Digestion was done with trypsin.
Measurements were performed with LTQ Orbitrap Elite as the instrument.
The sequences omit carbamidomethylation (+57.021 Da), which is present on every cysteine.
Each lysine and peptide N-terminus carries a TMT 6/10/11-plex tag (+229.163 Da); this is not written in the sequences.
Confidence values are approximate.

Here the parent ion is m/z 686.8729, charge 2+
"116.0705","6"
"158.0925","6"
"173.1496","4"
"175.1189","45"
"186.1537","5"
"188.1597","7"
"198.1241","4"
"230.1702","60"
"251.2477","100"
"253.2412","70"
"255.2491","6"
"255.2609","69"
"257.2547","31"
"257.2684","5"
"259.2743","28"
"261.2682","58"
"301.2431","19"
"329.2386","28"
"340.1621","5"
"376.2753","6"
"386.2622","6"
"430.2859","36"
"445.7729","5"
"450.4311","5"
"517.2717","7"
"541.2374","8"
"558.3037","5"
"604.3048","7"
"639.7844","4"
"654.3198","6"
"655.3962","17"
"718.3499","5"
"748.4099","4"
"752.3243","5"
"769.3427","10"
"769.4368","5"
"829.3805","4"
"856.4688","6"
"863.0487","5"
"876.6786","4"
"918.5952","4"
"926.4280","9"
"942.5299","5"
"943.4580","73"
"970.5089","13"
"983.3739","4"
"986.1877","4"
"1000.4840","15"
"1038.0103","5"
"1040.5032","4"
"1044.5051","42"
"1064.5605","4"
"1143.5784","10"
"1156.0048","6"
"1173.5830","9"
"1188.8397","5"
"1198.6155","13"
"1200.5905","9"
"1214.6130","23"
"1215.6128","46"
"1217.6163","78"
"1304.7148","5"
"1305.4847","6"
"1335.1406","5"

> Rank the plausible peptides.
- VTPQNSNLDR, very strong, 99%

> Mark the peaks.
175.1189: y1, 517.2717: y4, 604.3048: y5, 718.3499: y6, 943.4580: y8, 1044.5051: y9, 329.2386: b1, 430.2859: b2, 655.3962: b4, 769.4368: b5, 856.4688: b6, 970.5089: b7, 1198.6155: b9, 158.0925: y1-NH3, 829.3805: y7-NH3, 926.4280: y8-NH3, 301.2431: a1, 340.1621: internal PQN, 541.2374: internal PQNSN, 654.3198: internal PQNSNL, 230.1702: intact tag

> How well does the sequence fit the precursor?
Error +0.2 ppm vs. calculated m/z 686.8727.

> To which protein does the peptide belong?
B box-type domain-containing protein (MGAL_10B085314, A0A8B6GPE8), residues 294 to 303 (not unique: other genes encoding it, 1).

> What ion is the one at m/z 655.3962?
The peak at m/z 655.3962 comes from b4, that is, the first 4 residues (VTPQ), charge 1+.